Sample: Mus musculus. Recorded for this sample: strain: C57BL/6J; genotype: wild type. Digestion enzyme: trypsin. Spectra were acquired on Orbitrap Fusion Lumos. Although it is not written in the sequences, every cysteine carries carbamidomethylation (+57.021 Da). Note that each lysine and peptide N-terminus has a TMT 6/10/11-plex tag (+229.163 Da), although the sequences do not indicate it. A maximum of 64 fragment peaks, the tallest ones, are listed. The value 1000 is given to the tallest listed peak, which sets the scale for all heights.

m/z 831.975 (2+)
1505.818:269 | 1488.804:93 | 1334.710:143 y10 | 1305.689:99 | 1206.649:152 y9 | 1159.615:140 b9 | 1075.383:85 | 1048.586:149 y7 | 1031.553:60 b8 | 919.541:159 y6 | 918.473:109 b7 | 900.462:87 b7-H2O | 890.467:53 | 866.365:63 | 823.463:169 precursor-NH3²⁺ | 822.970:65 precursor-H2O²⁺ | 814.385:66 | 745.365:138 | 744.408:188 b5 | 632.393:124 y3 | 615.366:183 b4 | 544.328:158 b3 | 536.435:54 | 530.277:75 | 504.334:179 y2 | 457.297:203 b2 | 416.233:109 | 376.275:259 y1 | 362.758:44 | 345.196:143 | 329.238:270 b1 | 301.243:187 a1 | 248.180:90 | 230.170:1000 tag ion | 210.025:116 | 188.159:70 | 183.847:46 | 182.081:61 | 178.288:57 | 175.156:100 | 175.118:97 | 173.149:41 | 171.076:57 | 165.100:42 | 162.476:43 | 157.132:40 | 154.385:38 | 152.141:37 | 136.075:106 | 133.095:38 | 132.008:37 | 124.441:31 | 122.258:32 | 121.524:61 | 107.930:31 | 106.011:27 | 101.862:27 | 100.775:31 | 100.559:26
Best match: VQSAESSLQQK, probability 99%
Mods: only the fixed ones; Matched intensity: 60%; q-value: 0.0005; Species: Mus musculus